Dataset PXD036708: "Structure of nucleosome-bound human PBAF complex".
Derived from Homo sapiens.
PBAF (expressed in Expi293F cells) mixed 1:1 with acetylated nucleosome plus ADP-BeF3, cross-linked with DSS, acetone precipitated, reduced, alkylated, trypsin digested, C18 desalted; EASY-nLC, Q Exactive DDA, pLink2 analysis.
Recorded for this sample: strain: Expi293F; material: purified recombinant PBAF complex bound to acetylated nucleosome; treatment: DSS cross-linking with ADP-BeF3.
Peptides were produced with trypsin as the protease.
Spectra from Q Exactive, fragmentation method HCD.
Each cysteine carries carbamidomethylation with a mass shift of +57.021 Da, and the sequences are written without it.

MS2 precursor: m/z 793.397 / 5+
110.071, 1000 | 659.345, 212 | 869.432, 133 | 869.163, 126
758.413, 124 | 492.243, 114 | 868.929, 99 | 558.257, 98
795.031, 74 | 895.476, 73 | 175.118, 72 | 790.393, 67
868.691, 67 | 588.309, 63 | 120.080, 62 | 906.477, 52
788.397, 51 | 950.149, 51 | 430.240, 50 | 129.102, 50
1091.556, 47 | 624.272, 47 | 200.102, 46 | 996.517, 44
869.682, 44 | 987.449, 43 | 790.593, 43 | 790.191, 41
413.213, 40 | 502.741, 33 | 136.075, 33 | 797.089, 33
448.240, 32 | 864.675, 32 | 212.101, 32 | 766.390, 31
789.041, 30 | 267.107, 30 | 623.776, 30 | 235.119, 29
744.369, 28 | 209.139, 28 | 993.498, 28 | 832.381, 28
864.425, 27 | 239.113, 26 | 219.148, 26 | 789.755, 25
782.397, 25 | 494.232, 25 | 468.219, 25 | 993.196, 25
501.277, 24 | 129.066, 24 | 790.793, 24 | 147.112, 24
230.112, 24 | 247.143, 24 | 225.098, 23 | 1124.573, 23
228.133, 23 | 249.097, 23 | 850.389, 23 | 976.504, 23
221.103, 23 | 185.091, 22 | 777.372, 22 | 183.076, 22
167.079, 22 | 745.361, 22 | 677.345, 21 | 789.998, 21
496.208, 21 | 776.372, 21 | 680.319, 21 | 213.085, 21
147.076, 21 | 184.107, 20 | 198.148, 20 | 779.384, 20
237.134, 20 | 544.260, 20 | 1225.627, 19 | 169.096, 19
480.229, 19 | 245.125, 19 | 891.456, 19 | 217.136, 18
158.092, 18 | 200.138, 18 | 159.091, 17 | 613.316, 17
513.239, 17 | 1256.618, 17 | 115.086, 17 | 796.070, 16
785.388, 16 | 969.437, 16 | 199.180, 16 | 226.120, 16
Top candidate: LIEHPSSSHQ[-17.0265]M[+15.9949]LSEIRPQAIEQVQTQTHVASAPASR, probability 0.15; alternatively LIEHP[+15.9949]SSSHQ[-17.0265]MLSEIRPQAIEQVQTQTHVASAPASR, probability 0.05; alternatively LIEH[+15.9949]PSSSHQ[-17.0265]MLSEIRPQAIEQVQTQTHVASAPASR, probability 0.05
Observed mass: 3961.949 Da
Labelled peaks (first sequence): 110.07 = imm(H), 158.09 = y1-NH3, 169.10 = int. AP, 175.12 = y1, 185.09 = int. PS, 199.18 = a2, 200.10 = int. QA, 200.14 = int. QV-CO, 209.14 = int. HV-CO, 212.10 = int. QT-H2O, 221.10 = int. HQ[-17.0265]-CO, 225.10 = int. SH, 226.12 = int. PQ, 228.13 = int. QV, 230.11 = int. QT, 235.12 = int. HP, 237.13 = int. HV, 239.11 = int. TH, 245.13 = y2-NH3, 247.14 = b4++, 249.10 = int. HQ[-17.0265], 267.11 = int. EH, 413.21 = y4-NH3, 430.24 = y4, 448.24 = y9++, 468.22 = int. TQTH, 501.28 = y5, 588.31 = y6, 613.32 = y12++, 623.78 = b11++, 659.35 = y7, 677.35 = y13++, 680.32 = b12++, 758.41 = y8, 782.40 = y15-NH3++, 790.00 = prec-NH3^5, 895.48 = y9, 906.48 = y25+++, 996.52 = y10, 1124.57 = y11, 1225.63 = y12